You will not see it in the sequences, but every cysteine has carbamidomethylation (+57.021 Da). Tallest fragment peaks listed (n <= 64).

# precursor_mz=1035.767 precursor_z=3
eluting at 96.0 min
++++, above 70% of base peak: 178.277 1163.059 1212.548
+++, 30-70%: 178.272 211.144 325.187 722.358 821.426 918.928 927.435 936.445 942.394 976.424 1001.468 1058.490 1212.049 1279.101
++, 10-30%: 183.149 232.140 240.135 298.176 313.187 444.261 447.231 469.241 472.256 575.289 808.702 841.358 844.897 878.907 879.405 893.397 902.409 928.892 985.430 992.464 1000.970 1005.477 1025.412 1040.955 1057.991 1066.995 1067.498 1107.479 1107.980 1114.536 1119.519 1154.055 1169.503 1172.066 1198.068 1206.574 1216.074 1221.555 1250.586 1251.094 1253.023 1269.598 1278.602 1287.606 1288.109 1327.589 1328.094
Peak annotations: 232.140 (y2); 447.231 (y4); 575.289 (y5); 722.358 (y6); 821.426 (y7); 936.445 (y8); 313.187 (b4); 1005.477 (y9-H3PO4); 1119.519 (y10-H3PO4); 985.430 (y17-H3PO4++); 1025.412 (y17-H2O++); 469.241 (b6-H3PO4); 325.187 (int PLN); 472.256 (int PLNF)
Top hit: AAIGSS[+79.9663]PLNFPSSS[+79.9663]QRQNS[+79.9663]DVFQSQGR
Estimated probability: 0.20
Alternatives: AAIGSS[+79.9663]PLNFPSS[+79.9663]SQRQNS[+79.9663]DVFQSQGR (prob. 0.20); AAIGSS[+79.9663]PLNFPS[+79.9663]SSQRQNS[+79.9663]DVFQSQGR (prob. 0.10); AAIGS[+79.9663]SPLNFPSSS[+79.9663]QRQNS[+79.9663]DVFQSQGR (prob. 0.10)
The doubt is over which residue is modified.
Precursor neutral mass: 3104.279 Da

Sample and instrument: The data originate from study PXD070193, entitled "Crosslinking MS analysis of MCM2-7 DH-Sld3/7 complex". The sample is from Saccharomyces cerevisiae. Sample details: run type: fraction series; material: purified MCM2-7 double hexamer-Sld3/Sld7 protein complex; treatment: BS3 crosslinking; dose: 5 mM BS3; extract: tryptic peptides, size exclusion enriched crosslinked peptides; fraction: SEC fraction 10. Peptides were produced with trypsin as the protease. MS used: Orbitrap Fusion Lumos.